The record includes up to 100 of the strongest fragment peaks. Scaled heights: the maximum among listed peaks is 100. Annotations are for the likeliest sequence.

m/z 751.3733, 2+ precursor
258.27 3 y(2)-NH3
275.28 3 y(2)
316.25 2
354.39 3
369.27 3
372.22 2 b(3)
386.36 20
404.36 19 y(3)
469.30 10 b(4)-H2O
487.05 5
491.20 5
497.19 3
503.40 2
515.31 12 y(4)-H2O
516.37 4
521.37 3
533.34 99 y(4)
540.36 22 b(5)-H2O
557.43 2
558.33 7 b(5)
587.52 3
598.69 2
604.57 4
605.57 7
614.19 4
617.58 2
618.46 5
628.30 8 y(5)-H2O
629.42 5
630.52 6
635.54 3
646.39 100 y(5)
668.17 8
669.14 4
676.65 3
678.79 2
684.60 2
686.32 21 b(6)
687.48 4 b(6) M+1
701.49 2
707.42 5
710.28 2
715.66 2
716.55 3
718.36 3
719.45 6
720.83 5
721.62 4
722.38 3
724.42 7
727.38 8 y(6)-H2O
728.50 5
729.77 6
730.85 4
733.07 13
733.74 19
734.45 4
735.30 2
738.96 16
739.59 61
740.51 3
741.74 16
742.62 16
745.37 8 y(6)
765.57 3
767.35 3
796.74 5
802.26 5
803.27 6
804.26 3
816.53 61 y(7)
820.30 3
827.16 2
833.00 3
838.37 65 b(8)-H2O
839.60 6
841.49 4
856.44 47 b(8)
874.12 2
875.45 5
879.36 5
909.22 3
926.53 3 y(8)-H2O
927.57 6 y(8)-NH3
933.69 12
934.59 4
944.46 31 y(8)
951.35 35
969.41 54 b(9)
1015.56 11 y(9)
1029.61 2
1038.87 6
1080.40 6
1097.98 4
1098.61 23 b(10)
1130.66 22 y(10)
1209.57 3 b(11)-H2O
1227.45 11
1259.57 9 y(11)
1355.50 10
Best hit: ELEDAQAVIEEQK [0.99]
Mods: none; Mass error: +0.9 ppm; Backbone bonds with an ion: 10 of 12; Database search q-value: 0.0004; From protein: Protein GrpE (grpE, Q8A8C4); Residues: 46-58; Species: Bacteroides thetaiotaomicron; Neutral mass: 1500.732 Da

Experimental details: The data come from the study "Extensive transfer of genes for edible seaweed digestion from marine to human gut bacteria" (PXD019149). Source organism: Bacteroides thetaiotaomicron. Recorded for this sample: strain: 3731. Digestion enzyme: trypsin. Tandem mass spectra were obtained on LTQ Orbitrap Classic by means of CID fragmentation. Fragment masses are of low resolution, good to about 0.5 m/z.